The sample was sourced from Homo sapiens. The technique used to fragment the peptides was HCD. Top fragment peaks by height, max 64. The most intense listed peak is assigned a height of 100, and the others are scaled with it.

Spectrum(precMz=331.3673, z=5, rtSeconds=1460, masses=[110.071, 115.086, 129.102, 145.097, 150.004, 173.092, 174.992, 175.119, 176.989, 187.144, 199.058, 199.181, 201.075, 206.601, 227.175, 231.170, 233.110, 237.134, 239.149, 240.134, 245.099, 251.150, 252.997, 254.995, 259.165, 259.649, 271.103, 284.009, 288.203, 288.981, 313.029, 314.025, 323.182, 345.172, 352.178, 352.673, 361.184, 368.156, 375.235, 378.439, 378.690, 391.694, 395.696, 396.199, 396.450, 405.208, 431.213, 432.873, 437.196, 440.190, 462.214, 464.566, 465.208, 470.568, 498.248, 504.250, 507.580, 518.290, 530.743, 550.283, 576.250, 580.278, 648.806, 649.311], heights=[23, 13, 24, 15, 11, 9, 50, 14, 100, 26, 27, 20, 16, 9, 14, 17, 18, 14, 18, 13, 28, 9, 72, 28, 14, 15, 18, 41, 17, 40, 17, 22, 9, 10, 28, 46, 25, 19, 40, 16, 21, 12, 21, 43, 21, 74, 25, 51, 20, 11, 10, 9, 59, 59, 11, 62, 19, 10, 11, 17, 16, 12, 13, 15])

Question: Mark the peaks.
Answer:
- imm. H, 110.071
- a2, 115.086
- y4^2+, 233.110
- y2, 271.103
- y6-H2O^2+, 352.178
- y6-NH3^2+, 352.673
- y6^2+, 361.184
- y3, 368.156
- y11^3+, 432.873
- y8^2+, 462.214
- y4, 465.208
- y12^3+, 470.568
- y13^3+, 504.250
- y9^2+, 530.743
- y10^2+, 580.278
- y11^2+, 648.806
- y11^2+ iso1, 649.311

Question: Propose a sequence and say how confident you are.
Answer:
#1 AATLHVHSDQKPPHD [0.99]

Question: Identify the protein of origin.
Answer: Protein cordon-bleu (COBL, O75128), residues 28 to 42.

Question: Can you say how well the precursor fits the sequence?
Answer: Error in ppm: -4.0 (calculated m/z 331.3686).

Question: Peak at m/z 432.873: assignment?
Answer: For m/z 432.873, the assignment is y11^3+: the last 11 residues (HVHSDQKPPHD), charge 3+.